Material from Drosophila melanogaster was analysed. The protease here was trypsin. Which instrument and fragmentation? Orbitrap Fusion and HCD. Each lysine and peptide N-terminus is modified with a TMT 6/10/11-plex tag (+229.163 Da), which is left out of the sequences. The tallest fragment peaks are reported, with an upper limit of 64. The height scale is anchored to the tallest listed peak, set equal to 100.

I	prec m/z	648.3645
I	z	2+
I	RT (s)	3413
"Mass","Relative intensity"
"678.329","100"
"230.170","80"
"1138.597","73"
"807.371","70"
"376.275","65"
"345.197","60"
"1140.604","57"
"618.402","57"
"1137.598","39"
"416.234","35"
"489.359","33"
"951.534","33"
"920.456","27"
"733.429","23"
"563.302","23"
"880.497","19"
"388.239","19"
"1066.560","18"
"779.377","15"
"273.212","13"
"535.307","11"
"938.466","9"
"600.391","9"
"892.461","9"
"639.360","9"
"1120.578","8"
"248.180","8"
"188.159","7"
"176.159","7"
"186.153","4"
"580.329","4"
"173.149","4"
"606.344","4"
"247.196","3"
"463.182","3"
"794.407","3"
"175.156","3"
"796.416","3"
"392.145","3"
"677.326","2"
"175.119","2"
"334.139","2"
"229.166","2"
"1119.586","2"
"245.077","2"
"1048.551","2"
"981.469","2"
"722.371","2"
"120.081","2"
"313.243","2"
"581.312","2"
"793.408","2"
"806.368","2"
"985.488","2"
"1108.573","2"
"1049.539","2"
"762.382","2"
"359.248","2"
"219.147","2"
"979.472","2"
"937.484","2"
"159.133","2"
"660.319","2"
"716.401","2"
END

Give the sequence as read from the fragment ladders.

The precursor is at m/z 648.3645, its charge is 2+, and its neutral mass is 1294.714 Da.

With water plus a proton (19.018) as the starting point, the y ladder from the C-terminus reads:
y1 376.275: +357.257 = K(+229.16)
y2 489.359: +113.084 = L/I
y3 618.402: +129.043 = E
y4 733.429: +115.027 = D
y5 880.497: +147.068 = F
y6 951.534: +71.037 = A
MH+ exceeds the last y ion by 344.19, corresponding to D with the terminal +229.16

b series, read from the N-terminus, beginning at a proton (1.007):
b1 345.197: +344.190 = D with the terminal +229.16
b2 416.234: +71.037 = A
b3 563.302: +147.068 = F
b4 678.329: +115.027 = D
b5 807.371: +129.042 = E
b6 920.456: +113.085 = L/I
From the final b ion to the whole peptide (MH+ minus water): 357.26 = K(+229.16)

With a calculated mass of 1294.717 Da, DAFDEIK is the matched peptide. The masses do not tell L from I, so that choice is not read from the ladders.

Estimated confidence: 0.99
Peak identities:
376.275 y1
489.359 y2
618.402 y3
733.429 y4
880.497 y5
951.534 y6
345.197 b1
416.234 b2
563.302 b3
678.329 b4
807.371 b5
920.456 b6
359.248 y1-NH3
600.391 y3-H2O
716.401 y4-NH3
660.319 b4-H2O
388.239 a2
535.307 a3
779.377 a5
892.461 a6
639.360 p-H2O++
245.077 internal-DE
334.139 internal-AFD
392.145 internal-FDE
463.182 internal-AFDE
120.081 imm F
230.170 whole tag